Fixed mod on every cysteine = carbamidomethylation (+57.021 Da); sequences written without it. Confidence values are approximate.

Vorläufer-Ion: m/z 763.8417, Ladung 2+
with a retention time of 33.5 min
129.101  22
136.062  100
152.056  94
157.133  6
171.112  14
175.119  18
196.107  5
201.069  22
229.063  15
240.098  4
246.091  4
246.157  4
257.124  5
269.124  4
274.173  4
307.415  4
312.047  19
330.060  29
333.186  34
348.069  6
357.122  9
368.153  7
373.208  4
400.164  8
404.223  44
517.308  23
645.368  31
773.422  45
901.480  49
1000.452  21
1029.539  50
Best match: AS(ph)MQQQQQLASAR
Probability: 99%
Mods: phosphorylation on S2 | Formula: C57H100N21O24PS | Precursor mass error: -1.3 ppm | Bond coverage: 9 of 12 | Source protein: Chromatin target of PRMT1 protein (CHTOP, Q9Y3Y2) | Residues: 39-51 | Protein's organism: Homo sapiens | Precursor neutral mass: 1525.669 Da
Assigned peaks: y1 (175.119), y2 (246.157), internal QQ (257.124), y3 (333.186), b4-H3PO4 (400.164), y4 (404.223), y5 (517.308), y6 (645.368), y7 (773.422), y8 (901.480), y9 (1029.539)

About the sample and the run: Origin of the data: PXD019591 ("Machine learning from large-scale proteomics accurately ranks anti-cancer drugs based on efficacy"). Species sampled: Homo sapiens. Experimental condition: material: cancer cell line. Proteolysis was carried out with trypsin. Measurements were performed with Q Exactive Plus as the instrument.